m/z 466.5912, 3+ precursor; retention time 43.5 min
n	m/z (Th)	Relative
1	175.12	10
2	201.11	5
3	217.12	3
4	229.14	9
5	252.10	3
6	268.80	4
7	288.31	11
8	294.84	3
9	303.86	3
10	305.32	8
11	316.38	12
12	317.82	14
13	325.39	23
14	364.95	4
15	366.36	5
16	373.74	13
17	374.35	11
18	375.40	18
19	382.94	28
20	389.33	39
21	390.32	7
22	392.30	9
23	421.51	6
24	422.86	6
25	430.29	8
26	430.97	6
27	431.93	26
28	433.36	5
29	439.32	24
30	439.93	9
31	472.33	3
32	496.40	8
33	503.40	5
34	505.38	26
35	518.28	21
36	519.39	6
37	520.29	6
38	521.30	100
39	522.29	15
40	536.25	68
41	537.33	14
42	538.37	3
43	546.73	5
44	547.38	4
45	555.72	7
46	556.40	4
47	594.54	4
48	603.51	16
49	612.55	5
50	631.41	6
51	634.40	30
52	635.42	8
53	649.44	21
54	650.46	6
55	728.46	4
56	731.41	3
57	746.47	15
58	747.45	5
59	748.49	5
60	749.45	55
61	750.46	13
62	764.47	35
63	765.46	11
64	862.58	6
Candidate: [+304.2054]-SEIDLM[+15.9949]TIR - 99%
PTMs: an iTRAQ 8-plex tag on the N-terminus and oxidation on M6
Theoretical neutral mass: 1396.7539 Da
Precursor mass error: -1.5 ppm
Source protein: Annexin A10 (Anxa10, A0ABK0L9T9)
Residues: 283-291
Residues whose order the peaks leave open: none
Matched peaks:
175.12  y1
268.80  y4++
288.31  y2
316.38  y5-H2O++
325.39  y5++
373.74  y6-H2O++
375.40  b4++
382.94  y6++
389.33  y3
390.32  y3 M+1
392.30  b1
430.29  y7-H2O++
431.93  b5++
439.32  y7++
496.40  b6-H2O++
503.40  b2-H2O
505.38  b6++
521.30  b2
522.29  b2 M+1
536.25  y4
537.33  y4 M+1
603.51  b8-H2O++
612.55  b8++
631.41  y5-H2O
634.40  b3
635.42  b3 M+1
649.44  y5
650.46  y5 M+1
731.41  b4-H2O
746.47  y6-H2O
749.45  b4
750.46  b4 M+1
764.47  y6
765.46  y6 M+1
862.58  b5

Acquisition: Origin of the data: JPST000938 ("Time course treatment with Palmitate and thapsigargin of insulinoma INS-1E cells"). Species sampled: Rattus rattus. Recorded for this sample: material: INS-1E insulinoma cells; strain: INS-1E. Proteins were proteolysed with trypsin. Instrument: LTQ Orbitrap Velos, CID. The fragment scans are low resolution (about ±0.5 m/z).